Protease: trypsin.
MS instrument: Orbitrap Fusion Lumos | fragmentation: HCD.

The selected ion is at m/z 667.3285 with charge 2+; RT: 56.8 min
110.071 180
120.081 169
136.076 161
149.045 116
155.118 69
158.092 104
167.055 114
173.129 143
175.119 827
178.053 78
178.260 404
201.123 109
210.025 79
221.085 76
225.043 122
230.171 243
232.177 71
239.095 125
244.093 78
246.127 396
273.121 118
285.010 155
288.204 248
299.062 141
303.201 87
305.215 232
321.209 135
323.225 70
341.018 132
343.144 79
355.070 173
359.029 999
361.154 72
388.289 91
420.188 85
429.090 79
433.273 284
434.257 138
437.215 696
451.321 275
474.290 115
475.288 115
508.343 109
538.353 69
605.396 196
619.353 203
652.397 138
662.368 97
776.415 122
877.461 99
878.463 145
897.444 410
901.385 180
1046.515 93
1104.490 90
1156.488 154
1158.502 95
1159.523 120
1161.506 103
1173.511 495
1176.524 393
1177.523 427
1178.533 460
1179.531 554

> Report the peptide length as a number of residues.
7 residues long.

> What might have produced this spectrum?
(+304.21)-QWYDFDR
Reliability: good, 95%

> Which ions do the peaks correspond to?
imm(F) at 120.081, imm(Y) at 136.076, y(1)-NH3 at 158.092, y(1) at 175.119, y(2)-NH3 at 273.121, tag ion at 305.215, y(3)-NH3 at 420.188, b(1) at 433.273, y(3) at 437.215, b(2) at 619.353, b(4) at 897.444, y(6) at 901.385
Probably co-isolated: (+304.21)-EIDNTLQNINSK(+304.21) [z=3] - y(1) at 451.321, y(2) at 538.353, y(3) at 652.397, b(3) at 662.368, b(4) at 776.415, b(5) at 877.461